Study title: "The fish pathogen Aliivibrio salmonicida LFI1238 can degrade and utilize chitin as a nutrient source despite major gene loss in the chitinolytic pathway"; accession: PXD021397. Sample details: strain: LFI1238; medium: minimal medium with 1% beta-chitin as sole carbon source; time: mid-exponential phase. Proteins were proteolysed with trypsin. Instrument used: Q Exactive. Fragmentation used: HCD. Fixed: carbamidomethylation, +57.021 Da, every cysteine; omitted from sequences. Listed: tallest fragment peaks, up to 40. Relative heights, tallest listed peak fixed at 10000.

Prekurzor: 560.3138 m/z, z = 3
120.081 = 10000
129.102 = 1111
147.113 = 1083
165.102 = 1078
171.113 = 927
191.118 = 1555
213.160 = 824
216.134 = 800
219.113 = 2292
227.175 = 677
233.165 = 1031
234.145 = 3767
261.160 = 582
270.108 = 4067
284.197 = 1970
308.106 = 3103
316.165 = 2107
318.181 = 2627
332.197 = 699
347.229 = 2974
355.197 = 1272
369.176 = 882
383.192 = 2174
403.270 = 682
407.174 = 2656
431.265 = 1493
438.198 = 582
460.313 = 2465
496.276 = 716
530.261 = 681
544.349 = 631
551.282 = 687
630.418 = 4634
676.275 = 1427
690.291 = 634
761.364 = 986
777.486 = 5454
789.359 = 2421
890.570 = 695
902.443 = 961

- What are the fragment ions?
  147.113: y1; 234.145: y2; 347.229: y3; 460.313: y4; 630.418: y6; 777.486: y7; 890.570: y8; 308.106: b2; 407.174: b3; 676.275: b6; 789.359: b7; 902.443: b8; 129.102: y1-H2O; 216.134: y2-H2O; 761.364: a7; 171.113: int(AV); 191.118: int(FA-CO); 213.160: int(VL); 219.113: int(FA); 227.175: int(LL); 233.165: int(LF-CO); 261.160: int(LF); 270.108: int(PGD); 284.197: int(AVL); 318.181: int(FAV); 332.197: int(LFA); 369.176: int(VPGD); 383.192: int(PGDL); 431.265: int(LFAV); 496.276: int(PGDLL); 120.081: F immonium

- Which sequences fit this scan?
  FCVPGDLLFAVLLSK
Match confidence: 0.99

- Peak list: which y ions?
  y1, y2, y3, y4, y6, y7 and y8.